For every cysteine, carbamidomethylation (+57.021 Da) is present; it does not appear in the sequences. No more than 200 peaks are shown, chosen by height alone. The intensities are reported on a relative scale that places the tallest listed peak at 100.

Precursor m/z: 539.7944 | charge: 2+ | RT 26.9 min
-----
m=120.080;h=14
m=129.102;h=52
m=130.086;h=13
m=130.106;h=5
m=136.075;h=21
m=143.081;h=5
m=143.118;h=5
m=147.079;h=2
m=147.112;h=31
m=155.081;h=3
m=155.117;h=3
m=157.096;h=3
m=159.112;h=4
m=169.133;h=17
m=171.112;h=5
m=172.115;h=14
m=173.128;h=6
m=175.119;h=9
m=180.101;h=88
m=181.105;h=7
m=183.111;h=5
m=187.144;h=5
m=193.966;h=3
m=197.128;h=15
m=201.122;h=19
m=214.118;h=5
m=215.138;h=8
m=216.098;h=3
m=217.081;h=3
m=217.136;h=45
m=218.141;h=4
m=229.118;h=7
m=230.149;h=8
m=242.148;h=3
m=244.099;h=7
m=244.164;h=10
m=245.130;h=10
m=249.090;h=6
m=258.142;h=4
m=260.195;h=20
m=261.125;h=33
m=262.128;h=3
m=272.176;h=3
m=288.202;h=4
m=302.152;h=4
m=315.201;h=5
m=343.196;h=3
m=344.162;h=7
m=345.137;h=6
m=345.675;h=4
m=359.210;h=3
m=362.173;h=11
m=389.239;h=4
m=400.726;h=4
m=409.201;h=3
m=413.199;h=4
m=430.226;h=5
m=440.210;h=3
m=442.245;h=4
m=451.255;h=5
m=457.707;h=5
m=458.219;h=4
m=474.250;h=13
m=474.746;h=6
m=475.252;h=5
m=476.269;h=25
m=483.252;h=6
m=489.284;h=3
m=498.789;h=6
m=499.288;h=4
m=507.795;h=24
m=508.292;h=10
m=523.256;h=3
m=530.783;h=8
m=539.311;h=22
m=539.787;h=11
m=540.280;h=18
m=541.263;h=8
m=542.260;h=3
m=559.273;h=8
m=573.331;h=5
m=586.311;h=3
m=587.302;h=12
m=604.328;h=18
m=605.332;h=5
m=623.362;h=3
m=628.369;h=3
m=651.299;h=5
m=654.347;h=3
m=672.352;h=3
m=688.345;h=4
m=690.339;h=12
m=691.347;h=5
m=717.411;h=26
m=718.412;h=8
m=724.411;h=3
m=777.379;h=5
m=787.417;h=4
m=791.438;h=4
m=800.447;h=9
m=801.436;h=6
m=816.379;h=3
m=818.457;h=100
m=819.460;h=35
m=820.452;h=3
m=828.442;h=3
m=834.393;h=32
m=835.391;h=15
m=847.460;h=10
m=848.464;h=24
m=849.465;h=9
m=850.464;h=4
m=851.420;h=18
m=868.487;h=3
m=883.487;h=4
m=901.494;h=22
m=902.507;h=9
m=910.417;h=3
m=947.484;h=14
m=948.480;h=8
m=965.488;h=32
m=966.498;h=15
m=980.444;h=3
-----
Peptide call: IM[Oxidation]TLQSEIK
Conf.: 99%
Lower-ranked matches: none found
Formula: C46H83N11O16S
Monoisotopic mass: 1077.5740 Da
Explained intensity: 46%
Bond coverage: 8 of 8
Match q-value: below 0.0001
Protein match: HoloCentric chromosome binding Protein (hcp-1, O76447)
Residues: 1371-1379
Taxon: Caenorhabditis elegans
Peak labels: 129.102 y1-H2O, 130.086 y1-NH3, 130.106 y1-H2O isotope, 147.112 y1, 197.128 b2-CH4SO, 260.195 y2, 261.125 b2, 262.128 b2 isotope, 343.196 internal TLQ, 344.162 b3-H2O, 345.137 internal QSE, 359.210 y6++, 362.173 b3, 389.239 y3, 400.726 y7-H2O++, 430.226 internal TLQS, 458.219 internal LQSE, 476.269 y4, 483.252 y8++, 507.795 precursor-CH4SO++, 508.292 precursor-CH4SO++ isotope, 530.783 precursor-H2O++, 586.311 y5-H2O, 587.302 y5-NH3, 604.328 y5, 605.332 y5 isotope, 717.411 y6, 718.412 y6 isotope, 800.447 y7-H2O, 801.436 y7-NH3, 818.457 y7, 819.460 y7 isotope, 901.494 y8-CH4SO, 947.484 y8-H2O, 948.480 y8-H2O isotope, 965.488 y8, 966.498 y8 isotope

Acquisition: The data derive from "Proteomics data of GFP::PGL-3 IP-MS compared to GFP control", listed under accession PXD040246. Sample organism: Caenorhabditis elegans. Conditions of this sample: material: embryos; treatment: heat stress (26 °C); extract: GFP-Trap immunoprecipitation. Digestion was done with trypsin. Fragmentation was carried out by HCD, with Orbitrap Exploris 480 as the instrument.